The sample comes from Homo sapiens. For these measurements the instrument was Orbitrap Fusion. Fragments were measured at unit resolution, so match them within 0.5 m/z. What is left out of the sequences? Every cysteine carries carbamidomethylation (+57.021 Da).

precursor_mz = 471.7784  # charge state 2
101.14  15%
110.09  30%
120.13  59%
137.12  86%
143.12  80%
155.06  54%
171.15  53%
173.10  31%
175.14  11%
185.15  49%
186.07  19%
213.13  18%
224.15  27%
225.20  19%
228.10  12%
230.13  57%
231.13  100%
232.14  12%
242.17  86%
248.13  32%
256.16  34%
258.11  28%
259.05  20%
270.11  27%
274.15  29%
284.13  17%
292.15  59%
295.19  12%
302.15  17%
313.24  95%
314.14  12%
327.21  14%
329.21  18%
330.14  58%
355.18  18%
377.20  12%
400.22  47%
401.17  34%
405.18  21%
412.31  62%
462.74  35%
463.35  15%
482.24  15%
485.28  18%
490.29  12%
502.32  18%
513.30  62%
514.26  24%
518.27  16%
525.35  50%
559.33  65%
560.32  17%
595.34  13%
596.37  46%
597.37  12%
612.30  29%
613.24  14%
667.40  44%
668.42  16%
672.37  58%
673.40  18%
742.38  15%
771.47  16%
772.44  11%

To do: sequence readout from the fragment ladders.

The neutral mass calculated from the precursor m/z 471.7784 and charge 2+ is 941.542 Da.

The y series goes from the C-terminus, and its starting value is water plus a proton (19.018):
y? 155.06: +136.04 = an unassigned stretch
y? 242.17: +87.11 = S
y? 313.24: +71.07 = A
y? 412.31: +99.07 = V
y? 525.35: +113.04 = L/I
y? 596.37: +71.02 = A
y? 667.40: +71.03 = A
From the last y ion to the intact peptide (MH+): 275.15 = a gap, perhaps C(+57.02) + D, or F + K/Q, or K/Q + M(+15.99)

From these steps alone: [275.15]AALVAS[136.04]. I and L are not distinguished.

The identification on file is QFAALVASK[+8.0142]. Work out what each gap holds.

275.15: QF, 275.127 by calculation
136.04: K[+8.0142], 136.109 by calculation
Whole peptide: calculated 941.543 Da, measured 941.542.

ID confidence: firm, 99%
Fragment annotation: 101.14 a1, 120.13 Imm-F, 137.12 y1-H2O, 155.06 y1, 224.15 y2-H2O, 242.17 y2, 248.13 a2, 258.11 b2-H2O, 295.19 y3-H2O, 313.24 y3, 329.21 b3-H2O, 330.14 b3-NH3, 400.22 b4-H2O, 412.31 y4, 462.74 precursor-H2O(2+), 513.30 b5-H2O, 525.35 y5, 596.37 y6, 597.37 y6 iso1, 612.30 b6-H2O, 613.24 b6-H2O iso1, 667.40 y7, 668.42 y7 iso1, 771.47 b8-NH3